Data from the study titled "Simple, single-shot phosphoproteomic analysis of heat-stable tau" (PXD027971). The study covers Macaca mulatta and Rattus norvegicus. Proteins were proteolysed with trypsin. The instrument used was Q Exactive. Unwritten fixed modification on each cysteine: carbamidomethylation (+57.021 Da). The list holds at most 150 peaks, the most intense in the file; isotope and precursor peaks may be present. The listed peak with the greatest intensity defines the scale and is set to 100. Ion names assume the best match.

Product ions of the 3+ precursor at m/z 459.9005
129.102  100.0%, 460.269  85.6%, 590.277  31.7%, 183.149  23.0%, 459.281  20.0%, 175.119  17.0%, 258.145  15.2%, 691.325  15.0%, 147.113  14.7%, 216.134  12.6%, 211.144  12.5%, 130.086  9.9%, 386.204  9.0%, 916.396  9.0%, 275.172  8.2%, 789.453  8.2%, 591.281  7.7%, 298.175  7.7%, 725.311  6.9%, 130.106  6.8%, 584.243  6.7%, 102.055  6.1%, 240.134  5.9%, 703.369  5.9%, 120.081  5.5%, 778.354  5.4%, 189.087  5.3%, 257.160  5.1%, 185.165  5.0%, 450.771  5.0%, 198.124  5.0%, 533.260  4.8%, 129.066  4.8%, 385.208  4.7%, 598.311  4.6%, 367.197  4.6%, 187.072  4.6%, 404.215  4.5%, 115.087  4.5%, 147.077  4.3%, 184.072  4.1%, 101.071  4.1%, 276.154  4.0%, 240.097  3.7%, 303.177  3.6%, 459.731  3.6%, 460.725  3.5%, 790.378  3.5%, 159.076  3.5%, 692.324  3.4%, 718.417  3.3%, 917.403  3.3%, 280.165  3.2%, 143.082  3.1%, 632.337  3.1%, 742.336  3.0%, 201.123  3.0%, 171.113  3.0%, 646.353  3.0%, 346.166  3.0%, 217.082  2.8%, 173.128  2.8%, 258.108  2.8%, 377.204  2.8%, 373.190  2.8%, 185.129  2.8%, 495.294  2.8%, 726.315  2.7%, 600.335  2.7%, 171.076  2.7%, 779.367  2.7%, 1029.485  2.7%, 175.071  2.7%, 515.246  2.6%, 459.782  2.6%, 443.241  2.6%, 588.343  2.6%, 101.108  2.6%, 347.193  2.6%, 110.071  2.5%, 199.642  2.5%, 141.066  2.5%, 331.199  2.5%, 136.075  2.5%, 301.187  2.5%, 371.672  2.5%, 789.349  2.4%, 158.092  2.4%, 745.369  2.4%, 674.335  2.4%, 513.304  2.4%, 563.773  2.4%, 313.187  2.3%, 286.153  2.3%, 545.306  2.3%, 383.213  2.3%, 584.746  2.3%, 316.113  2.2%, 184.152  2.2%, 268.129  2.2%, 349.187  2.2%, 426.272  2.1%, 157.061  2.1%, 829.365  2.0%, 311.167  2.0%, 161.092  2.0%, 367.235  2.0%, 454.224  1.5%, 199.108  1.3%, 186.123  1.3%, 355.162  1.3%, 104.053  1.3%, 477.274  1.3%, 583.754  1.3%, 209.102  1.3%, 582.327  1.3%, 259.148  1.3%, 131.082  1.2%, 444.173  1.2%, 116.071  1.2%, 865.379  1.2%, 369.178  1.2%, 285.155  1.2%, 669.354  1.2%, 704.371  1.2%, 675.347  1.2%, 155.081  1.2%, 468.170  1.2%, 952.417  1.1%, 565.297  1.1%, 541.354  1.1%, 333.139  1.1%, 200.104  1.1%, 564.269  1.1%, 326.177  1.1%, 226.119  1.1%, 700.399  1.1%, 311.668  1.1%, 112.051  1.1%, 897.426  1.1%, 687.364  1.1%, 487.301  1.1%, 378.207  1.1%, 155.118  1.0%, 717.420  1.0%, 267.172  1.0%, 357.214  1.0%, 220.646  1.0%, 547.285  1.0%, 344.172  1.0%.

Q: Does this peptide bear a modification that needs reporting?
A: None.

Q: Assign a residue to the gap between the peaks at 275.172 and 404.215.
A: gap=129.043; residue=glutamate (E); residue mass=129.043

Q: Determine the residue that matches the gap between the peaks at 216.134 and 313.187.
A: It works out to 97.053, which fits proline (P) (residue mass 97.053).

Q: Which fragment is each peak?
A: immonium Q = 101.071, immonium K = 101.108, immonium E = 102.055, y1-H2O = 129.102, y1-NH3 = 130.086, y1-H2O isotope = 130.106, y1 = 147.113, b2-H2O = 198.124, b2-NH3 = 199.108, b2 = 216.134, y2-H2O = 257.160, y2-NH3 = 258.145, y2-NH3 isotope = 259.148, y2 = 275.172, int. PLS-H2O = 280.165, int. PLS = 298.175, b3 = 313.187, int. GEE = 316.113, int. SSTG = 333.139, y6++ = 346.166, int. PLSS = 385.208, y3-H2O = 386.204, y3 = 404.215, b4 = 426.272, int. GEEQ = 444.173, precursor-NH3+++ = 454.224, b5-H2O = 495.294, b5 = 513.304, y4-H2O = 515.246, y4 = 533.260, b6-H2O = 582.327, y5 = 590.277, y5 isotope = 591.281, b6 = 600.335, b7-H2O = 669.354, b7 = 687.364, y6 = 691.325, y6 isotope = 692.324, y7 = 778.354, y9 = 952.417

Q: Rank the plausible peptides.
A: SKPLSSSTGEEQK
Confidence in the match: very high, 99%
Alternatives: none close

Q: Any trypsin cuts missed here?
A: Missed cleavages: none.